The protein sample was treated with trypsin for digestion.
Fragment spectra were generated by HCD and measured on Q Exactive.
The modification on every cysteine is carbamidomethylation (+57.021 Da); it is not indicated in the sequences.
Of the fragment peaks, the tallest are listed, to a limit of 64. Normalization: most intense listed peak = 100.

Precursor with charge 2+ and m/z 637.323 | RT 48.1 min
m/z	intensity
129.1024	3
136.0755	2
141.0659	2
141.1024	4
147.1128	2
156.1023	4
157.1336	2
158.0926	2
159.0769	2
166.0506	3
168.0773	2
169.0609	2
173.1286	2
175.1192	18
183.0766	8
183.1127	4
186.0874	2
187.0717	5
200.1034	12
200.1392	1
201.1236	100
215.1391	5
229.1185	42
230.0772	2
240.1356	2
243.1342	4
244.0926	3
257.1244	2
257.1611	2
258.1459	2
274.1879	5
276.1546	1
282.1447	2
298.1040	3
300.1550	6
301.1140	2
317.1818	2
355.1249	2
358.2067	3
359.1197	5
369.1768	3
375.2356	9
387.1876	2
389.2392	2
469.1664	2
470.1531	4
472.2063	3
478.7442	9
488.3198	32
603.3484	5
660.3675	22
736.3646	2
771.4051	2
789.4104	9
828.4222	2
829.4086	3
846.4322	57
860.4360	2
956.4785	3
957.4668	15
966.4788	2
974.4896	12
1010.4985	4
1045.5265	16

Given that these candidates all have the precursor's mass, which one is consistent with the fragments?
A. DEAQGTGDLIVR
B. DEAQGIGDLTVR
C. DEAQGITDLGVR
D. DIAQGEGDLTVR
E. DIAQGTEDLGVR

(D)
b and y ion matches: 2 for A, 6 for B, 3 for C, 12 for D and 8 for E.

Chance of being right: 0.99
Annotated peaks: 158.0926 y1-17 | 159.0769 internal GE-28 | 169.0609 internal GE-18 | 175.1192 y1 | 186.0874 internal QG | 187.0717 internal GE | 200.1034 internal AQ | 201.1236 a2 | 215.1391 internal LT | 229.1185 b2 | 244.0926 internal GEG | 257.1244 internal AQG | 257.1611 y2-17 | 274.1879 y2 | 282.1447 b3-18 | 300.1550 b3 | 358.2067 y3-17 | 359.1197 internal GEGD | 375.2356 y3 | 387.1876 internal GDLT | 478.7442 y9-18^2 | 488.3198 y4 | 603.3484 y5 | 660.3675 y6 | 771.4051 y7-18 | 789.4104 y7 | 828.4222 y8-18 | 829.4086 y8-17 | 846.4322 y8 | 956.4785 y9-18 | 957.4668 y9-17 | 974.4896 y9 | 1045.5265 y10